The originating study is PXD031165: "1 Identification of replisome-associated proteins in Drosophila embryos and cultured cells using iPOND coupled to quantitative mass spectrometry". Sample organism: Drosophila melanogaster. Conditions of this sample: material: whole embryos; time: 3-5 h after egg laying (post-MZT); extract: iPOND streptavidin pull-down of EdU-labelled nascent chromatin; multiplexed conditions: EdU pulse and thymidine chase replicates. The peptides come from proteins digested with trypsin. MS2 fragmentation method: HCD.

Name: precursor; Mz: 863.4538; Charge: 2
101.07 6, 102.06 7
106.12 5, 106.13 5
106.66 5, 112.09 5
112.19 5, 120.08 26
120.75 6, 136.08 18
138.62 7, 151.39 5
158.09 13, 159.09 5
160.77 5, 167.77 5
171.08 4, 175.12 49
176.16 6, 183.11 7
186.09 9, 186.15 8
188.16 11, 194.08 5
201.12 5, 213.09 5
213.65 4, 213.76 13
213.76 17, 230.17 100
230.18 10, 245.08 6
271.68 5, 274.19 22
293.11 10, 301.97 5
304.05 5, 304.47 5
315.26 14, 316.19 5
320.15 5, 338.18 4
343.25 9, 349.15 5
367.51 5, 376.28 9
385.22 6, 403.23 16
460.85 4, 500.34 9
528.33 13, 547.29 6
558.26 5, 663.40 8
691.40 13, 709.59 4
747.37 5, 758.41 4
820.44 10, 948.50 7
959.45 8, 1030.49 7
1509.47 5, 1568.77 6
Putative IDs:
#1 [+229.1629]-IGQYEQFLDEVR | 0.99
PTMs: a TMT 6/10/11-plex tag on the N-terminus
Formula: C75[13C]4H121N18[15N]O24
Calculated mass: 1724.8936 Da
Mass error: -0.3 ppm
Explained intensity: 56%
Bonds covered: 8 of 11
Protein match: E3 SUMO-protein ligase RanBP2 (Nup358, A0A0B4K7J2)
Observed mass: 1724.893 Da
Order not shown by the fragments: G2-Q3, F7-D9
Assigned peaks:
101.07,imm(Q)
102.06,imm(E)
112.09,imm(R-NH3)
120.08,imm(F)
136.08,imm(Y)
158.09,y(1)-NH3
175.12,y(1)
230.17,tag ion
274.19,y(2)
315.26,a(1)
343.25,b(1)
349.15,internal-GQY
385.22,y(3)-H2O
403.23,y(3)
500.34,a(3)
528.33,b(3)
663.40,a(4)
691.40,b(4)
820.44,b(5)
948.50,b(6)